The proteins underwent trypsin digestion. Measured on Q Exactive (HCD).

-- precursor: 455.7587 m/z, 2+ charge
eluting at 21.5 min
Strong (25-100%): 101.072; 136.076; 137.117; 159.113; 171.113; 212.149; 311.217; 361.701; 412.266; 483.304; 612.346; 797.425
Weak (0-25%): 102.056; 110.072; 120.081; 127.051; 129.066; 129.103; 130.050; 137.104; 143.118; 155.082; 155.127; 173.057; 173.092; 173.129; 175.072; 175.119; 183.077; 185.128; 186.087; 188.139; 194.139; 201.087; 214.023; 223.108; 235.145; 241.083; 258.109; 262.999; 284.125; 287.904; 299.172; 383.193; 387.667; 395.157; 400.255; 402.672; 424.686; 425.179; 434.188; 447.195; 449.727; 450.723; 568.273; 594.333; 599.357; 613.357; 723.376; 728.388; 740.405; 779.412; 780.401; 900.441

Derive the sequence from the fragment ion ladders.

The neutral mass calculated from the precursor m/z 455.7587 and charge 2+ is 909.503 Da.

The y ions, taken from the C-terminus, build up from water plus a proton (19.018):
y1 155.127: +136.109 = K(+8.01)
y2 212.149: +57.022 = G
y3 311.217: +99.068 = V
y4 412.266: +101.049 = T
y5 483.304: +71.038 = A
y6 612.346: +129.042 = E
y7 740.405: +128.059 = Q
y8 797.425: +57.020 = G
MH+ minus the last y ion: 113.09 = L/I

We read the b series from the N-terminus, starting from a proton (1.007):
b2 171.113: +170.106 = a gap, perhaps A + V, or G + L/I
b3 299.172: +128.059 = Q

Answer: the peptide is LGQEATVGK[+8.0142], with calculated mass 909.501 Da. Telling L from I takes more than these masses.

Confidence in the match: 99%
Assigned peaks:
m/z 155.13: y1
m/z 212.15: y2
m/z 311.22: y3
m/z 412.27: y4
m/z 483.30: y5
m/z 612.35: y6
m/z 740.41: y7
m/z 797.43: y8
m/z 171.11: b2
m/z 299.17: b3
m/z 137.12: y1-18
m/z 194.14: y2-18
m/z 594.33: y6-18
m/z 723.38: y7-17
m/z 361.70: y7-18(2+)
m/z 779.41: y8-18
m/z 780.40: y8-17
m/z 143.12: a2
m/z 155.08: internal-AT-18
m/z 173.09: internal-AT
m/z 183.08: internal-EA-18
m/z 186.09: internal-GQ
m/z 201.09: internal-EA
m/z 258.11: internal-QE
m/z 101.07: imm(Q)
m/z 102.06: imm(E)